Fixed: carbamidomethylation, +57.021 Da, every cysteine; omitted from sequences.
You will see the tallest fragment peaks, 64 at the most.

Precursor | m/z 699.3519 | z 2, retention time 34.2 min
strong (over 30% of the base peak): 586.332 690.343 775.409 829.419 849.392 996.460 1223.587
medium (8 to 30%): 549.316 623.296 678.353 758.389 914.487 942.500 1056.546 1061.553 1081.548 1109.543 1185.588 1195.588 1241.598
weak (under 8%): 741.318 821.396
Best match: [+27.9949]-QYFRPEFLNR
Posterior probability: 85%
Modified residues: formylation on the N-terminus
Formula: C65H92N18O17
Calculated monoisotopic mass: 1396.6888 Da
Matched intensity: 68%
Neutral mass: 1396.689 Da
Order not fixed by the main ion series: Q1-R4
Annotated peaks: y4 = 549.316 | y5 = 678.353 | y6 = 775.409 | b4 = 623.296 | b6 = 849.392 | b7 = 996.460 | b8 = 1109.543 | b9 = 1223.587 | y6-NH3 = 758.389 | y7-NH3 = 914.487 | y8-NH3 = 1061.553 | a6 = 821.396 | a8 = 1081.548 | a9 = 1195.588 | precursor-H2O²⁺ = 690.343

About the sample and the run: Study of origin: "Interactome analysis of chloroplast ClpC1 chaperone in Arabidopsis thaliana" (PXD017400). Sample: Arabidopsis thaliana. The sample: material: rosette leaf, StrepTactin affinity eluate. Cleaved with trypsin. Instrument for these spectra: Q Exactive.